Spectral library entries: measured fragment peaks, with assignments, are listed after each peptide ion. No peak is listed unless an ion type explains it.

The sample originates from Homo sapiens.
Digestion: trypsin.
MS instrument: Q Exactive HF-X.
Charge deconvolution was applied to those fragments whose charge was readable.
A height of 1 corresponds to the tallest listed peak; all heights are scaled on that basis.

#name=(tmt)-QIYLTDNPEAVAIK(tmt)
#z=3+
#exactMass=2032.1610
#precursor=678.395
376.275/1.00 (y1)
560.397/0.78 (y3)
489.360/0.70 (y2)
230.170/0.66 (cleaved tag)
1077.577/0.56 (b7)
634.376/0.53 (b3)
747.460/0.44 (b4)
963.534/0.42 (b6)
227.102/0.41 (internal-PE)
471.313/0.35 (b2)
659.465/0.30 (y4)
298.140/0.28 (internal-PEA)
358.228/0.25 (b1)
730.503/0.24 (y5)
199.108/0.20 (internal-PE-CO)
848.508/0.19 (b5)
1286.647/0.17 (b9-NH3)
136.076/0.17 (imm. Y)
1060.554/0.12 (b7-NH3)
1174.629/0.07 (b8)
331.125/0.06 (internal-TDN)
101.071/0.06 (imm. Q)
1049.584/0.05 (a7)
859.544/0.05 (y6)
217.082/0.05 (internal-TD)
841.534/0.04 (y6-H2O)
830.497/0.04 (b5-H2O)
212.103/0.04 (internal-NP)
//
ID confidence: 99%

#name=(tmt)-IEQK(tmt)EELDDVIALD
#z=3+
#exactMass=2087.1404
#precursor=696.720
1558.837/1.00 (b9)
230.170/0.26 (cleaved tag)
1657.906/0.22 (b10)
1215.698/0.10 (b6)
1086.656/0.06 (b5)
247.129/0.05 (y2)
1770.989/0.05 (b11)
1443.806/0.05 (b8)
1328.782/0.05 (b7)
101.071/0.04 (imm. Q)
1629.910/0.04 (a10)
957.613/0.04 (b4)
343.254/0.03 (b1)
1540.825/0.03 (b9-H2O)
102.055/0.03 (imm. E)
315.259/0.02 (a1)
1187.705/0.02 (a6)
229.118/0.02 (y2-H2O)
//
ID confidence: 99%

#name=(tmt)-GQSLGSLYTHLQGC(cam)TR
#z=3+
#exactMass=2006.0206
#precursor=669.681
621.276/1.00 (y5)
759.421/0.98 (b6)
110.071/0.97 (imm. H)
136.076/0.64 (imm. Y)
493.218/0.40 (y4)
734.362/0.37 (y6)
672.389/0.37 (b5)
230.170/0.34 (cleaved tag)
741.411/0.28 (b6-H2O)
872.505/0.26 (b7)
502.283/0.26 (b3)
1255.667/0.25 (b10-H2O)
871.421/0.18 (y7)
175.119/0.17 (y1)
436.215/0.17 (y7(2+))
615.369/0.14 (b4)
731.426/0.14 (a6)
1136.613/0.13 (b9)
604.250/0.12 (y5-NH3)
972.469/0.11 (y8)
415.251/0.08 (b2)
587.373/0.06 (a4)
//
ID confidence: 99%

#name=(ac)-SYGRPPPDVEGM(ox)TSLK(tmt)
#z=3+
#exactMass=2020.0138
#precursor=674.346
376.275/1.00 (y1)
912.421/0.99 (b8)
230.170/0.95 (cleaved tag)
506.236/0.55 (b4)
576.392/0.45 (y3)
489.360/0.44 (y2)
677.439/0.33 (y4)
136.076/0.33 (imm. Y)
1011.489/0.14 (b9)
1140.534/0.13 (b10)
1112.535/0.13 (a10)
102.055/0.12 (a1)
1197.555/0.12 (b11)
817.499/0.12 (y6-CH4SO)
478.241/0.08 (a4)
407.192/0.08 (internal-PPPD)
112.087/0.06 (imm. R-NH3)
//
ID confidence: 99%